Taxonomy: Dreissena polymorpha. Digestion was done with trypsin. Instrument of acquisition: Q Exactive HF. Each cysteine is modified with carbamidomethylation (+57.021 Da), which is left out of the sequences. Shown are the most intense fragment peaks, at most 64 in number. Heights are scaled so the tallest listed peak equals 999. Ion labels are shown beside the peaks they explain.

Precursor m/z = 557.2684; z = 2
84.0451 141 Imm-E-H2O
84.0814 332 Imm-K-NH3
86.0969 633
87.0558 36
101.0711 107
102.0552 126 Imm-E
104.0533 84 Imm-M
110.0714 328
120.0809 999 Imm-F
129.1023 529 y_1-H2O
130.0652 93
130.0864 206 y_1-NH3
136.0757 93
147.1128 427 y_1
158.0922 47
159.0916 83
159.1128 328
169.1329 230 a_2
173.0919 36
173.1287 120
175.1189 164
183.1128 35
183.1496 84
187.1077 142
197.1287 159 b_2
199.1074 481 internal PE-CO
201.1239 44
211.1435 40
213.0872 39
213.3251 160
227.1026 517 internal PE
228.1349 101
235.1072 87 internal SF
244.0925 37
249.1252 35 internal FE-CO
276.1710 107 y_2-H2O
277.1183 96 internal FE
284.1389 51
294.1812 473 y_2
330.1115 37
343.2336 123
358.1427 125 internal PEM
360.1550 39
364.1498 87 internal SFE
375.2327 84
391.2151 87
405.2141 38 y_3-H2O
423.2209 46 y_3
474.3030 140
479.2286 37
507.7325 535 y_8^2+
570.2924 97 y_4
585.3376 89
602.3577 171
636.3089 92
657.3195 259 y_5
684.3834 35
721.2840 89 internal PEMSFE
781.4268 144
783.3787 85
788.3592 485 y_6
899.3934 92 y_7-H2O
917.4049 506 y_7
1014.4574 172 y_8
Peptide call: VPEMSFEFK
Confidence: near certain
Calculated monoisotopic mass: 1112.5212 Da | Intensity explained: 66% | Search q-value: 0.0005 | Neutral mass: 1112.522 Da